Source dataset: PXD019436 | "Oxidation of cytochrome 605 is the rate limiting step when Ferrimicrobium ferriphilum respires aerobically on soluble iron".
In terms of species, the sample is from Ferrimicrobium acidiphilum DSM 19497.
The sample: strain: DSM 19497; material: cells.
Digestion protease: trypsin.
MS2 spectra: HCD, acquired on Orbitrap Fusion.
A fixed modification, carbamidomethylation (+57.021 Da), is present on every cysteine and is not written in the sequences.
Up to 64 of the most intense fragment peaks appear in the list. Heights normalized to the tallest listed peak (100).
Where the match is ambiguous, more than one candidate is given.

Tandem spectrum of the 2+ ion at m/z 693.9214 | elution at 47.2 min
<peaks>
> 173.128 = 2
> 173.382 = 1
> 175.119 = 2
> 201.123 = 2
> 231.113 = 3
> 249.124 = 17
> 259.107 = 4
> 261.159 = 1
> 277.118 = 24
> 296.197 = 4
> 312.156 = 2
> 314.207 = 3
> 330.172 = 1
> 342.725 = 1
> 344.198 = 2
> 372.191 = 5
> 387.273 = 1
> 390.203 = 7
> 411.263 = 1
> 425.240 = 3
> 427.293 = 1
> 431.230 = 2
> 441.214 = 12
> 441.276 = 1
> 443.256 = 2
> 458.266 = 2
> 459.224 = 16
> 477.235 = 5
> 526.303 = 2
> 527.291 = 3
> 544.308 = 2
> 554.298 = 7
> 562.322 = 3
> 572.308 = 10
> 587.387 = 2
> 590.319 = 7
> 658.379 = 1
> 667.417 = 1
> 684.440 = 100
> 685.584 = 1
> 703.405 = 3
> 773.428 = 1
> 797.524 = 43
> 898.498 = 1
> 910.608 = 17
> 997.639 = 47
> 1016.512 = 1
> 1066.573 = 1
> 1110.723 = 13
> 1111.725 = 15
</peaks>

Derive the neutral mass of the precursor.
It is 1385.828 Da, since (m/z − 1.00728) × 2 gives that value.

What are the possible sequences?
EFISLLPSILVR (confident, 99%)

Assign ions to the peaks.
[(175.119, "y1+"), (387.273, "y3+"), (587.387, "y5+"), (684.440, "y6+"), (342.725, "y6++"), (797.524, "y7+"), (910.608, "y8+"), (997.639, "y9+"), (1110.723, "y10+"), (277.118, "b2+"), (390.203, "b3+"), (477.235, "b4+"), (590.319, "b5+"), (703.405, "b6+"), (667.417, "y6-NH3+"), (259.107, "b2-H2O+"), (372.191, "b3-H2O+"), (459.224, "b4-H2O+"), (572.308, "b5-H2O+"), (249.124, "a2+"), (562.322, "a5+"), (173.128, "internal-IS-CO"), (201.123, "internal-IS"), (261.159, "internal-FI"), (296.197, "internal-ISL-H2O"), (314.207, "internal-ISL"), (411.263, "internal-SLLP"), (427.293, "internal-ISLL"), (1111.725, "y10+ iso1")]